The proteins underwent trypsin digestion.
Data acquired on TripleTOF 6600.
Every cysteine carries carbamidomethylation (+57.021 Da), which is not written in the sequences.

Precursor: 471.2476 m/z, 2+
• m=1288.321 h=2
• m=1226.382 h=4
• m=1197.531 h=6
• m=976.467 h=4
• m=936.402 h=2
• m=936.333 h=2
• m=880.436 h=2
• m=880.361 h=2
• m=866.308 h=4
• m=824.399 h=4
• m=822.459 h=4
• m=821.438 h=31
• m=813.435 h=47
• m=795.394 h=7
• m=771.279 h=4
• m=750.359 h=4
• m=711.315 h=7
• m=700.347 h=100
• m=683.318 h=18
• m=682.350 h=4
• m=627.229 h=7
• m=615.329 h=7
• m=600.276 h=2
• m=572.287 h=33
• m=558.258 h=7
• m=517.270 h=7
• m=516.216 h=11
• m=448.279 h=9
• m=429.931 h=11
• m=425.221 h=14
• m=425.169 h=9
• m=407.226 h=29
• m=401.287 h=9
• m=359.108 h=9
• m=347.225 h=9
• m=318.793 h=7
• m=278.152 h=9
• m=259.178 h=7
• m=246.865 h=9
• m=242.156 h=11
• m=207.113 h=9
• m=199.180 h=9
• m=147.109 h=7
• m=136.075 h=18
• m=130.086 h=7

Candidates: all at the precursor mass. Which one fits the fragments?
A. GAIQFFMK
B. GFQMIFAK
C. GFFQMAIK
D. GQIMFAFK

GAIQFFMK, labeled A. Looking at matched b and y ions, we get 8 for A, 1 for B, 1 for C and 1 for D.

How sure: 0.99
Peaks accounted for: 130.086 y1-NH3; 278.152 y2; 407.226 y6++; 425.221 y3; 517.270 b5; 572.287 y4; 683.318 y5-NH3; 700.347 y5; 795.394 b7; 813.435 y6